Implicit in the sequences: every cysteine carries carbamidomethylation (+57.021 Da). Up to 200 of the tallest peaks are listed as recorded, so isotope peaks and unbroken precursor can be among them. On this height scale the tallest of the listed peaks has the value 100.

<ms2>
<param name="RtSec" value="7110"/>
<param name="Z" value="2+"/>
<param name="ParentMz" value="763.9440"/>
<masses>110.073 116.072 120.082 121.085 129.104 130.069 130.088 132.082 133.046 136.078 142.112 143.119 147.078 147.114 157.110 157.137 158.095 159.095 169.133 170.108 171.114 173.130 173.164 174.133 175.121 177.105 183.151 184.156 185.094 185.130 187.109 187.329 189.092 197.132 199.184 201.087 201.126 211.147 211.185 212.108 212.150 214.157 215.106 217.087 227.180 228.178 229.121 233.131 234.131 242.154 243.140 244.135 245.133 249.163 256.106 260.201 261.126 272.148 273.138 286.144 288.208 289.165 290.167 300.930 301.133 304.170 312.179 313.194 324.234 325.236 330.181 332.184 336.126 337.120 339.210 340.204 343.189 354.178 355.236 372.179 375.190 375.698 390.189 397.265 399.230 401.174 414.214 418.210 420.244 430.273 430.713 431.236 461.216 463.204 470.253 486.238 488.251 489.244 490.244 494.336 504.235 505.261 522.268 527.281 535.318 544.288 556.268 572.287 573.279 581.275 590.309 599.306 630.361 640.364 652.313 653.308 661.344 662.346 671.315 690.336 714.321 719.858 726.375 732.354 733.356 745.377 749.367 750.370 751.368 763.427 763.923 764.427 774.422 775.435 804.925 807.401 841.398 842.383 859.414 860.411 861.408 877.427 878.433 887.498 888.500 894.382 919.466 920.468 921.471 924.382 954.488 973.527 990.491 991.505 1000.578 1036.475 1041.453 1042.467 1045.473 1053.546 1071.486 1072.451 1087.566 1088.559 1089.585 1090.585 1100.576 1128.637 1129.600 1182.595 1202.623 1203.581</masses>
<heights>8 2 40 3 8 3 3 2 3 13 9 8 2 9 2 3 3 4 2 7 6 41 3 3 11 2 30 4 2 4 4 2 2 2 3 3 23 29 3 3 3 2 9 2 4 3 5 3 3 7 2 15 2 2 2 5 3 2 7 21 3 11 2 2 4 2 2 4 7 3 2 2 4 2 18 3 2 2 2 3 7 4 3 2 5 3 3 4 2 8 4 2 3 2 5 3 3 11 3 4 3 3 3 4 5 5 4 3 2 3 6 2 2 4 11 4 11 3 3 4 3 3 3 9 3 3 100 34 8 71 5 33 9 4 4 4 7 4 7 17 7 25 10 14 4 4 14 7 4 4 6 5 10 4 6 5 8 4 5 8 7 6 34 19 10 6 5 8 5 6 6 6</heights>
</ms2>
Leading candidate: DVALQILLACPVSK
Confidence: fairly high, 90%
Modified residues: only the fixed ones | Chemical formula: C68H119N17O20S | Calculated monoisotopic mass: 1525.8538 Da | Mass error: +12.9 ppm | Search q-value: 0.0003 | From protein: Leucine-rich PPR motif-containing protein, mitochondrial (LRPPRC, P42704) | Protein positions: 352-365 | Peptide ends: one end was not made by the enzyme | Order not fixed by the main ion series: D1-V2, P11-S13
Ions assigned: y(1)-H2O 129.104, y(1)-NH3 130.088, imm. C(cam) 133.046, y(1) 147.114, a(2) 187.109, b(2) 215.106, b(3) 286.144, b(4) 399.230, y(4) 430.273, b(5) 527.281, y(5)-H2O 572.287, y(5)-NH3 573.279, y(5) 590.309, b(6) 640.364, y(6) 661.344, y(6) 13C 662.346, y(7) 774.422, y(8) 887.498, y(8) 13C 888.500, y(9) 1000.578, y(10) 1128.637

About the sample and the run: The sample is from Homo sapiens. Recorded for this sample: strain: HK-2; material: cells. Proteolysis: trypsin. Which instrument and fragmentation? Q Exactive and HCD.